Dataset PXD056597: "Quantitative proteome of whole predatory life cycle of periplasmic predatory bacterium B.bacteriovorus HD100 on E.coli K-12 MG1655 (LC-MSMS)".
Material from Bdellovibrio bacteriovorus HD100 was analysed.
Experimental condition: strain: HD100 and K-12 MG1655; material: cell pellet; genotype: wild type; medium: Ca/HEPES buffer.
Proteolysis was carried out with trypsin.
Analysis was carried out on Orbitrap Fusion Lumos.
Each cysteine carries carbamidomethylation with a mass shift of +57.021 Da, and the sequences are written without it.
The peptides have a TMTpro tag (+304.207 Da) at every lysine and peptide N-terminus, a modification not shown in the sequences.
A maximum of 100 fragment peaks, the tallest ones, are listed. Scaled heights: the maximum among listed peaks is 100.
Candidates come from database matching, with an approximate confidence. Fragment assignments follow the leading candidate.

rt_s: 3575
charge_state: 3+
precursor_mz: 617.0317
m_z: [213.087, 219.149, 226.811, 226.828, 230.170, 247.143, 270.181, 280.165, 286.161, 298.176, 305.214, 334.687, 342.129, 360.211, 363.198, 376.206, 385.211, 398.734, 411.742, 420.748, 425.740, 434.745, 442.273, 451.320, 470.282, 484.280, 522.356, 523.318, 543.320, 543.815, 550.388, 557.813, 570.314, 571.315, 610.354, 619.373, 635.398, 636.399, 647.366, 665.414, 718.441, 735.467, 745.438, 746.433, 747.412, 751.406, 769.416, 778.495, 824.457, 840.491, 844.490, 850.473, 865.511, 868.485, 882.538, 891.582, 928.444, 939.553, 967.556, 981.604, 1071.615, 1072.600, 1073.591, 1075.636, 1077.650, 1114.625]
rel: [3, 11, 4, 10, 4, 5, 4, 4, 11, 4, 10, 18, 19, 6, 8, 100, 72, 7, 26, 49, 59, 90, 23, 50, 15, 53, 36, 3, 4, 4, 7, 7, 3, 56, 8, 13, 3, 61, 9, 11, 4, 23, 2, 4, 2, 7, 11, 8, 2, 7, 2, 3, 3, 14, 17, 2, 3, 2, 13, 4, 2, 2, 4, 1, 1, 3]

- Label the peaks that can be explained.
  int(VF-CO) (219.149), int(VF) (247.143), int(PTV-H2O) (280.165), b2²⁺ (286.161), int(PTV) (298.176), cleaved tag (305.214), b3²⁺ (334.687), b4-H2O²⁺ (376.206), b4²⁺ (385.211), b5-H2O²⁺ (425.740), b5²⁺ (434.745), b1 (442.273), y1 (451.320), b6²⁺ (484.280), y2 (522.356), a2 (543.320), b7²⁺ (557.813), b2 (571.315), y3-NH3 (619.373), y3 (636.399), y4-NH3 (718.441), y4 (735.467), b4-H2O (751.406), b4 (769.416), a5 (840.491), b5-H2O (850.473), y5-NH3 (865.511), b5 (868.485), y5 (882.538), a6 (939.553), b6 (967.556), y6 (981.604), b7 (1114.625)

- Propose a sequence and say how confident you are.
  1. HEPTVVFVNAK	very high